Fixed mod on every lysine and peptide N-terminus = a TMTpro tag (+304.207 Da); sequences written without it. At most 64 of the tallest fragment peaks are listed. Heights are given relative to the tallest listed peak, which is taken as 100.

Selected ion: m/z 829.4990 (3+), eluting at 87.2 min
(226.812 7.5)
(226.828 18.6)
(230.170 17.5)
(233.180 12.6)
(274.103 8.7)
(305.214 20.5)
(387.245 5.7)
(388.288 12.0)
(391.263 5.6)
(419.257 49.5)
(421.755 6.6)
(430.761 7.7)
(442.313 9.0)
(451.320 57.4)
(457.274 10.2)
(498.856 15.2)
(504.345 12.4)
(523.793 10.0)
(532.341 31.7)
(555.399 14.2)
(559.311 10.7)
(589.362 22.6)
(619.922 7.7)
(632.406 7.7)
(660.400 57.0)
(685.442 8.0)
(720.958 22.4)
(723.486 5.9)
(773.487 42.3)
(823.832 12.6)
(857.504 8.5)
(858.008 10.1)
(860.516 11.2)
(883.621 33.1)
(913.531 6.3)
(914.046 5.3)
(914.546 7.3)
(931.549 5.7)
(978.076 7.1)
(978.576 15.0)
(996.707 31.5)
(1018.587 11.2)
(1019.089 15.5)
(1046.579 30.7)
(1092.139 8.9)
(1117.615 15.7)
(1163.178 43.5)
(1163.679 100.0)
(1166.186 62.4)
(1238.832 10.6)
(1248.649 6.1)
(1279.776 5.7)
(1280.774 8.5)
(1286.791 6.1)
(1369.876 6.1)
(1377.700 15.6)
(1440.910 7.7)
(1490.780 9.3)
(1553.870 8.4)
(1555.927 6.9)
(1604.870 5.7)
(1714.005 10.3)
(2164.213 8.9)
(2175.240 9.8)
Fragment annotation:
451.32,y_1 +K
883.62,y_2 +K
442.31,y_2++
996.71,y_3 +L
498.86,y_3++
555.40,y_4++ +I
1238.83,y_5 +E
619.92,y_5++
1369.88,y_6 +M
685.44,y_6++
1440.91,y_7 +A
720.96,y_7++
1555.93,y_8 +D
1714.01,y_10 +SA
857.50,y_10++
914.05,y_11++ +I
978.08,y_13++ +GA
419.26,b_1 +N
532.34,b_2 +I
589.36,b_3 +G
660.40,b_4 +A
773.49,b_5 +I
860.52,b_6 +S
931.55,b_7 +A
1046.58,b_8 +D
1117.62,b_9 +A
1248.65,b_10 +M
1377.70,b_11 +E
1490.78,b_12 +I
1018.59,b_14++ +LK
391.26,a_1
504.35,a_2
632.41,a_4
274.10,SAD internal
305.21,tag ion
858.01,y_10++ isotope
914.55,y_11++ isotope
978.58,y_13++ isotope
1019.09,b_14++ isotope
Candidates, best first:
1) NIGAISADAMEILKK - 99%
Precursor mass error: -0.3 ppm
Share of listed intensity explained: 62%
Protein match: Regulator protein pilR (pilR, Q6MMW0)
Species: Bdellovibrio bacteriovorus

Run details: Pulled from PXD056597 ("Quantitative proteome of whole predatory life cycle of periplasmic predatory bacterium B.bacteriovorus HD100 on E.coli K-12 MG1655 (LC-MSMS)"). Sample species: Bdellovibrio bacteriovorus HD100. Sample details: strain: HD100 and K-12 MG1655; material: cell pellet; genotype: wild type; medium: Ca/HEPES buffer. Digestion enzyme: trypsin. Mass spectrometer: Orbitrap Fusion Lumos.